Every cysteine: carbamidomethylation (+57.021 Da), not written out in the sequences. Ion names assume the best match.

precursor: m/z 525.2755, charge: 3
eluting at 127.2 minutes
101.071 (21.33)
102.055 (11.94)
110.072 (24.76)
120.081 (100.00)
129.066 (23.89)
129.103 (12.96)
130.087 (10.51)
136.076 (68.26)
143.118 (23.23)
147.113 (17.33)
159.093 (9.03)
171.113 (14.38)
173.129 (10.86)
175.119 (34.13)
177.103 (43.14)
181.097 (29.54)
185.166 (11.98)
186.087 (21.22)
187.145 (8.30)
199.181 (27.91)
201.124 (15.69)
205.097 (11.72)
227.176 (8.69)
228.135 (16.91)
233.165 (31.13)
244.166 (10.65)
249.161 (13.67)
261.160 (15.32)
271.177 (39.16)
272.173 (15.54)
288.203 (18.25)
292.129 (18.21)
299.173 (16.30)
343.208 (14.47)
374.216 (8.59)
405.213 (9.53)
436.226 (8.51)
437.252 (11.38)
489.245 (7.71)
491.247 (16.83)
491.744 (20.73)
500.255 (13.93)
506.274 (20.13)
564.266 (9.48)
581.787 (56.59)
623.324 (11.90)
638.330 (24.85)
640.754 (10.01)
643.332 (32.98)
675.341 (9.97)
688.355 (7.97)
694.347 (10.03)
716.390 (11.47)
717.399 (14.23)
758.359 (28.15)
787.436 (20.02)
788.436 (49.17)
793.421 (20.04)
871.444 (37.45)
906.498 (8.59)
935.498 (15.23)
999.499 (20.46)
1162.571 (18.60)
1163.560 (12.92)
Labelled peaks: 175.119 (y1), 272.173 (y2), 343.208 (y3), 506.274 (y4), 643.332 (y5), 758.359 (y6), 871.444 (y7), 436.226 (y7^2), 999.499 (y8), 500.255 (y8^2), 1162.571 (y9), 581.787 (y9^2), 638.330 (y10^2), 129.066 (b2), 186.087 (b3), 299.173 (b4), 489.245 (y4-17), 491.247 (y8-18^2), 491.744 (y8-17^2), 101.071 (a2), 271.177 (a4), 143.118 (internal GL-28), 171.113 (internal GL), 199.181 (internal LI-28), 227.176 (internal LI), 228.135 (internal GGL), 292.129 (internal YQ), 405.213 (internal IYQ), 110.072 (imm(H)), 136.076 (imm(Y))
Sequence: AGGLIYQLDHYAPR (confidence 0.99)
Modifications: none
Elemental formula: C72H108N20O20
Calculated mass: 1572.8049 Da
Mass error: -0.1 ppm
Backbone bonds with an ion: 12 of 13
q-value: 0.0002
Measured neutral mass: 1572.805 Da
Order taken from the database: A1-G2

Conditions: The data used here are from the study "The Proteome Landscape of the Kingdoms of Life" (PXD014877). Experimental condition: organism: Gallus gallus; fraction: high-pH fraction 7. Digest: trypsin. The measurements used Q Exactive as the mass spectrometer and HCD for fragmentation.